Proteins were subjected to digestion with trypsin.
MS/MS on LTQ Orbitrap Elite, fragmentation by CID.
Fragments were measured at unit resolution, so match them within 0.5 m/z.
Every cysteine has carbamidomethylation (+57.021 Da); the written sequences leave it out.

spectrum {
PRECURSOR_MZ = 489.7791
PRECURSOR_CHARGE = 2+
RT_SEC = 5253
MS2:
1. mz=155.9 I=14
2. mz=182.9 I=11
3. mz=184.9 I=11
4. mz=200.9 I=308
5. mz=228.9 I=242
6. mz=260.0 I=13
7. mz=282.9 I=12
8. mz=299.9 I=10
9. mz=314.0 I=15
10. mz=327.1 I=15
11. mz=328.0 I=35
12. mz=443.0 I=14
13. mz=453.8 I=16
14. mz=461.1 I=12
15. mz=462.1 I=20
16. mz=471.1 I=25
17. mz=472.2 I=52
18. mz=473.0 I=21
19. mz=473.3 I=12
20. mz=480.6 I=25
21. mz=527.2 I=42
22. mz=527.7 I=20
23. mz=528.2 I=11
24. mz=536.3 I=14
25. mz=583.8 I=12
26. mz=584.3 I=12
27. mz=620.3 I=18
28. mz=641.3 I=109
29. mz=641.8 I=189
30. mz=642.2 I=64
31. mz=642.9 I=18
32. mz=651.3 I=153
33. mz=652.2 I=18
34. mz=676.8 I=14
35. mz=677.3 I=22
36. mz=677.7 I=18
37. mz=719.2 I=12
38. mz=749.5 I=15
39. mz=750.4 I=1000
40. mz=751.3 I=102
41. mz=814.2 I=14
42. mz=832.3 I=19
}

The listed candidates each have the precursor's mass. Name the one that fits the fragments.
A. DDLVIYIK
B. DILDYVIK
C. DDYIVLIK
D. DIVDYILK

Candidate D, DIVDYILK.

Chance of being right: 95%
Assignments: 750.4 is y(6), 200.9 is a(2), 228.9 is b(2), 651.3 is y(5), 751.3 is y(6) isotope, 328.0 is b(3), 480.6 is precursor-H2O++, 652.2 is y(5) isotope